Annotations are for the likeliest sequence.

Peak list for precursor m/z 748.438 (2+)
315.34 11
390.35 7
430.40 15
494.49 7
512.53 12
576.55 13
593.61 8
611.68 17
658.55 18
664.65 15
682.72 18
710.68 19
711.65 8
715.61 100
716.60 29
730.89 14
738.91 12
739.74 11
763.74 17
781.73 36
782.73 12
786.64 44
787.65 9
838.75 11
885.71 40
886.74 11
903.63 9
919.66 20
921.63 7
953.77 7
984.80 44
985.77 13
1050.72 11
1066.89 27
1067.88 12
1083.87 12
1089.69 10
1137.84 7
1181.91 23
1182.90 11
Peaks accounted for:
315.34: y3+
430.40: y4+
658.55: y6+
715.61: y7+
786.64: y8+
885.71: y9+
984.80: y10+
1083.87: y11+
512.53: b5+
611.68: b6+
710.68: b7+
781.73: b8+
838.75: b9+
953.77: b10+
1066.89: b11+
1181.91: b12+
494.49: b5-H2O+
593.61: b6-H2O+
763.74: b8-H2O+
682.72: a7+
711.65: b7+ isotope
716.60: y7+ isotope
782.73: b8+ isotope
787.65: y8+ isotope
886.74: y9+ isotope
985.77: y10+ isotope
1067.88: b11+ isotope
1182.90: b12+ isotope
Assignment: LVSLVVVAGDIDPAK
Est. probability: 99%
Mods: none
Formula: C68H118N16O21
Calculated monoisotopic mass: 1494.8657 Da
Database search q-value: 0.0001
From protein: Sucrose synthase (SUS, D8S781)
Residues: 615-629
Organism: Selaginella moellendorffii
Measured neutral mass: 1494.861 Da
Residues the ladder does not order: L1-L4, P13-K15

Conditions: Source species: Selaginella moellendorffii. Experimental condition: run type: fraction series; material: green tissue; extract: native protein extract, size exclusion chromatography; fraction: SEC fraction 20. Digested with trypsin. The measurements were made on Orbitrap Fusion Lumos. Fragment tolerance: 0.5 m/z.